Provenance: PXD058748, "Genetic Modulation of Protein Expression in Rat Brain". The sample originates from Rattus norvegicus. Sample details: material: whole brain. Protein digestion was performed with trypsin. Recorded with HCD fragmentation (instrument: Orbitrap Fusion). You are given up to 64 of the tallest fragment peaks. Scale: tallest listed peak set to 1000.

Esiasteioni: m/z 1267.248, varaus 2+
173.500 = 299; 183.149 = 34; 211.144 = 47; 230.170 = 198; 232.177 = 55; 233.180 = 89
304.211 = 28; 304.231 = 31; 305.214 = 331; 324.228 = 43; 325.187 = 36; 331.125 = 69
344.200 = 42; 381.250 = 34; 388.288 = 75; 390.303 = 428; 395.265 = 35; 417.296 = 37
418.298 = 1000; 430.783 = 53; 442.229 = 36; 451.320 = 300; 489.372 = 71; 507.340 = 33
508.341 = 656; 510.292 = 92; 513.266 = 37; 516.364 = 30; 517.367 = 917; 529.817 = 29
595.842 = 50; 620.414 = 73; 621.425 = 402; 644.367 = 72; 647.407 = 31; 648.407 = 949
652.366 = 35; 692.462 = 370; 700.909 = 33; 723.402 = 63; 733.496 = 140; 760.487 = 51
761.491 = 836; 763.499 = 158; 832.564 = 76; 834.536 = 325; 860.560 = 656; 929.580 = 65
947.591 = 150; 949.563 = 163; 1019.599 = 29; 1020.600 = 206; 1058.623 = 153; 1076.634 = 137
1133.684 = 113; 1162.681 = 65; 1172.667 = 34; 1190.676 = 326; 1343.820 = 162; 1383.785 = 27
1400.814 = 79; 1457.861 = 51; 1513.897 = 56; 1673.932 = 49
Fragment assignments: 183.149 = internal-PL-CO, 211.144 = internal-PL, 305.214 = tag ion, 324.228 = internal-PLL, 325.187 = internal-NPL, 331.125 = internal-SEN, 344.200 = internal-VML, 390.303 = a1, 395.265 = internal-PLLA, 418.298 = b1, 451.320 = y1, 489.372 = a2, 508.341 = y2, 510.292 = internal-PLLAD, 517.367 = b2, 620.414 = a3, 621.425 = y3, 648.407 = b3, 692.462 = y4, 733.496 = a4, 761.491 = b4, 763.499 = y5, 832.564 = a5, 834.536 = y6, 860.560 = b5, 929.580 = b6-H2O, 947.591 = b6, 949.563 = y7, 1020.600 = y8, 1076.634 = b7, 1133.684 = y9, 1162.681 = a8, 1172.667 = b8-H2O, 1190.676 = b8, 1343.820 = y11, 1383.785 = b10-NH3, 1400.814 = b10, 1457.861 = y12, 1513.897 = b11, 1673.932 = y14
Top hit: [TMTpro]-IVMLVSENPLLADAAALGK[TMTpro], probability 99%
Mods: a TMTpro tag on the N-terminus and a TMTpro tag on K19; Monoisotopic mass: 2532.4846 Da; Bond coverage: 17 of 18; Residues the ladder does not order: P9-L10